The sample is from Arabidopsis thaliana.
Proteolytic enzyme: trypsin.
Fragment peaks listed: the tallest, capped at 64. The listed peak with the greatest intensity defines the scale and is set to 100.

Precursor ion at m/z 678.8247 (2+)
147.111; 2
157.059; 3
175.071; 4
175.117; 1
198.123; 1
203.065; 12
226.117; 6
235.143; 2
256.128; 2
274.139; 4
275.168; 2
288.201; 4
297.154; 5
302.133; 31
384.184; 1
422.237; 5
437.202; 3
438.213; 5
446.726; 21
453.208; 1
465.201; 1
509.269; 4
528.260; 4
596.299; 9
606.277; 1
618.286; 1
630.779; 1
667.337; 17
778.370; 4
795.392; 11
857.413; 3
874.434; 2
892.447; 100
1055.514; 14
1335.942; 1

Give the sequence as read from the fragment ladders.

The precursor has m/z 678.8247 and charge 2+, which gives a neutral mass of 1355.635 Da.

From the C-terminus, the y series, with water plus one proton (19.018) as its origin:
y1 147.111: +128.093 = K
y(n) 275.168: +128.057 = possibly Q, or A + G
y(n) 422.237: +147.069 = F
y(n) 509.269: +87.032 = S
y(n) 596.299: +87.030 = S
y(n) 667.337: +71.038 = A
y(n) 795.392: +128.055 = Q
y(n) 892.447: +97.055 = P
y(n) 1055.514: +163.067 = Y
How far from the last y ion to MH+? 301.13 = unidentified residues

b series (read from the N-terminus; start 1.007, a proton):
b2 203.065: +202.058 = possibly A + M, or C + V, or D + S
b3 302.133: +99.068 = V

From these steps alone: [202.058]VYPQASSF[128.057]K.

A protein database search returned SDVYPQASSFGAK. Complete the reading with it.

SD accounts for the 202.058 gap (calc. 202.059).
GA accounts for the 128.057 gap (calc. 128.059).
Whole peptide: calculated 1355.636 Da, measured 1355.635.

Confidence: 0.99
Assignments:
y1+	147.111
a2+	175.071
int. PQ-CO	198.123
b2+	203.065
int. PQ	226.117
a3+	274.139
y3+	275.168
int. PQA	297.154
b3+	302.133
int. PQAS	384.184
y4+	422.237
y9-NH3++	438.213
y9++	446.726
y5+	509.269
y10++	528.260
y6+	596.299
int. PQASSF	618.286
y7+	667.337
y8-NH3+	778.370
y8+	795.392
y9-H2O+	874.434
y9+	892.447
y10+	1055.514